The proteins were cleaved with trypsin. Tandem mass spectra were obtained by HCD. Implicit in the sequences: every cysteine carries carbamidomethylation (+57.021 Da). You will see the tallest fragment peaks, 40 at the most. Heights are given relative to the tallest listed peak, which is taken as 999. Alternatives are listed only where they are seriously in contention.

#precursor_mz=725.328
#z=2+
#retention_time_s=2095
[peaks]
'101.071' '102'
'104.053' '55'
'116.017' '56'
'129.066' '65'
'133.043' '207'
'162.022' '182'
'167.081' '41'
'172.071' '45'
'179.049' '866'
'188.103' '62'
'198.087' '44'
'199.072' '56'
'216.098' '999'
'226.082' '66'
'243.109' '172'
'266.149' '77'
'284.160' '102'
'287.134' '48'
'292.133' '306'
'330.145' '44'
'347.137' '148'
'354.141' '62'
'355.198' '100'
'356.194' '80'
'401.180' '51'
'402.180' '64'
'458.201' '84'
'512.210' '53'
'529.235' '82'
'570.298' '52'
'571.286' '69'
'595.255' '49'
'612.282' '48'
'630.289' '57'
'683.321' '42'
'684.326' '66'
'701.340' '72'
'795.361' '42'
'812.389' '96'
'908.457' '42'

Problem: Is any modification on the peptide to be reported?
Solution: None to report.

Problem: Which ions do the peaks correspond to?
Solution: 179.049 = y1 +C; 292.133 = y2 +L; 216.098 = b2 +TN; 347.137 = b3 +M; 630.289 = b6 +PSV; 701.340 = b7 +A; 402.180 = y3-H2O; 198.087 = b2-H2O; 199.072 = b2-NH3; 612.282 = b6-H2O; 683.321 = b7-H2O; 188.103 = a2; 243.109 = int. QN; 266.149 = int. PSV-H2O; 284.160 = int. PSV; 287.134 = int. ASQ; 355.198 = int. PSVA; 356.194 = int. NQL; 401.180 = int. ASQN; 458.201 = int. SQNQ; 101.071 = imm. Q; 104.053 = imm. M; 133.043 = imm. C(cam)

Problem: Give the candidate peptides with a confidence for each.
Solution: {"TNMPSVASQNQLC": 0.99}